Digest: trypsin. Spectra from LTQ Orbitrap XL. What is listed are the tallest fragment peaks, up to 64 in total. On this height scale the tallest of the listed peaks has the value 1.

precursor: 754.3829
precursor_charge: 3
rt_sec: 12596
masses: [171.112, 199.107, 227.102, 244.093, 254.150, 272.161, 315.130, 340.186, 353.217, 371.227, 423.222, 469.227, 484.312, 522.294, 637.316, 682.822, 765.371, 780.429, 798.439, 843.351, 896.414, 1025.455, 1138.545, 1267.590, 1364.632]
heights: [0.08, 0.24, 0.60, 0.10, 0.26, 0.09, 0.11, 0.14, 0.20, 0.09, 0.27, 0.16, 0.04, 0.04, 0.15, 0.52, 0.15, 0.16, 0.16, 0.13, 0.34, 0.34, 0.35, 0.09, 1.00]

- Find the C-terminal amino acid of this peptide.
  That is lysine (K).

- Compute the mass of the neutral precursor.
  First m/z − 1.00728, then × 3: 2260.127 Da.

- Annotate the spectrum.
  171.112 → b2
199.107 → int PE-CO
227.102 → int PE
244.093 → int DQ
254.150 → b3-H2O
272.161 → b3
315.130 → int ADQ
340.186 → int PEL
353.217 → b4-H2O
371.227 → b4
423.222 → y3
469.227 → int PELE
484.312 → b5
522.294 → y4
637.316 → y5
682.822 → y11++
765.371 → y6
780.429 → b8-H2O
798.439 → b8
896.414 → y7
1025.455 → y8
1138.545 → y9
1267.590 → y10
1364.632 → y11

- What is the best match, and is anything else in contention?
  VATVIADQVPELEMQDVFEK (0.99)

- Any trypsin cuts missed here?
  The peptide contains none.

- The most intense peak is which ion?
  The peak at m/z 1364.632 belongs to y11, i.e. the last 11 residues (PELEMQDVFEK), charge 1+.

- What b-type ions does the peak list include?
  b2, b3, b4, b5 and b8.

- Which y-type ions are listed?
  y3, y4, y5, y6, y7, y8, y9, y10 and y11.